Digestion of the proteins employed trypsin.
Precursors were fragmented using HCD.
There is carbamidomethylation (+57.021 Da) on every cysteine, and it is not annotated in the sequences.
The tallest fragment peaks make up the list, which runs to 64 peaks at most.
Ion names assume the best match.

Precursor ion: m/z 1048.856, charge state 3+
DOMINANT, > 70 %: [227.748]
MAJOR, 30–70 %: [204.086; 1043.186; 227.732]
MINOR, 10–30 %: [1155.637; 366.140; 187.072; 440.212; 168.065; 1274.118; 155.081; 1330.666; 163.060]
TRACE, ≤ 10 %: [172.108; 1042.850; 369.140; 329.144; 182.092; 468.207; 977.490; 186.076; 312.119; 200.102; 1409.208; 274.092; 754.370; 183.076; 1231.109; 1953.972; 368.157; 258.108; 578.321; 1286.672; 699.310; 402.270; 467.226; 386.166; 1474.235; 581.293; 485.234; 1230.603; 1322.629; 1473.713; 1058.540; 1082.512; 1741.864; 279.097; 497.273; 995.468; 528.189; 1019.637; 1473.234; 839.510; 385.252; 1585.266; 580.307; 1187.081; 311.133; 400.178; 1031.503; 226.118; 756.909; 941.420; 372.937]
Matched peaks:
402.270 → y4
1155.637 → y12
578.321 → y12++
1286.672 → y13
1058.540 → y20++
1187.081 → y22++
1230.603 → y23++
1274.118 → y24++
1330.666 → y25++
1473.234 → y28++
200.102 → b2
329.144 → b3
386.166 → b4
485.234 → b5
995.468 → b18++
182.092 → b2-H2O
183.076 → b2-NH3
311.133 → b3-H2O
312.119 → b3-NH3
368.157 → b4-H2O
369.140 → b4-NH3
467.226 → b5-H2O
468.207 → b5-NH3
580.307 → b6-H2O
581.293 → b6-NH3
754.370 → b8-H2O
1473.713 → b14-H2O
172.108 → a2
1042.850 → parent-H2O+++
1043.186 → parent-NH3+++
258.108 → int. AEG
497.273 → int. PGTLQ
1231.109 → y23++ M+1
Leading candidate: QAEGVLSSQEYVLSHTEMPGTLQAADAAIK, probability 90%
Modified residues: none
Chemical formula: C135H218N36O48S
Calculated mass: 3143.5445 Da
Bond coverage: 11 of 29
Precursor neutral mass: 3143.546 Da
Order not fixed by the main ion series: Q1-A2, Q9-E10, Y11-E17, P19-D26, A27-K30